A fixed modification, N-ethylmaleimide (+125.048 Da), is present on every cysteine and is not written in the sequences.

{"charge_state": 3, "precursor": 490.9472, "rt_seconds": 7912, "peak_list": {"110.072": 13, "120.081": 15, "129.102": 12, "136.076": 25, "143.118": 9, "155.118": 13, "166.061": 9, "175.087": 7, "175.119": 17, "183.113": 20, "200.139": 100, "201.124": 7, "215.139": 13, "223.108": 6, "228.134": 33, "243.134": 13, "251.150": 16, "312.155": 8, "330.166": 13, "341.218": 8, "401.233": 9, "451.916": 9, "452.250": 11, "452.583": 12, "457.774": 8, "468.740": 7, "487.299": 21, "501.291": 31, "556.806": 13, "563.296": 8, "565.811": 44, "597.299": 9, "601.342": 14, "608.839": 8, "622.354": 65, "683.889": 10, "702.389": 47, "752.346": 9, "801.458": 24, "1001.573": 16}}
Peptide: NLIESLVTNPSKR [confident, 99%]
Calculated monoisotopic mass: 1469.8202 Da | Precursor error: -0.3 ppm | Bonds covered: 9 of 12 | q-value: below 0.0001 | Neutral mass: 1469.820 Da
Assignments: 175.119 -> y1, 183.113 -> int(SL-H2O), 200.139 -> a2, 201.124 -> int(SL), 215.139 -> int(IE-CO), 228.134 -> b2, 243.134 -> int(IE), 312.155 -> int(IES-H2O), 330.166 -> int(IES), 341.218 -> b3, 401.233 -> y7^2+, 452.250 -> b4-H2O, 457.774 -> y8^2+, 487.299 -> y4, 501.291 -> y9^2+, 556.806 -> y10-H2O^2+, 565.811 -> y10^2+, 601.342 -> y5, 622.354 -> y11^2+, 702.389 -> y6, 801.458 -> y7, 1001.573 -> y9

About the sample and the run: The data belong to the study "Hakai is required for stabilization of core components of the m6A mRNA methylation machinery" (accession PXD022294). Taxon: Drosophila melanogaster. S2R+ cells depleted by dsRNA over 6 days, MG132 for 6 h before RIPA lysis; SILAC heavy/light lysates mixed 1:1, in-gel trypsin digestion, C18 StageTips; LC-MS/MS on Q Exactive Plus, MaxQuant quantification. Recorded for this sample: strain: S2R+; material: cells; genotype: control knockdown (lacZ dsRNA). Digestion enzyme: trypsin. The fragmentation method was HCD, and the measurements were made on Q Exactive Plus.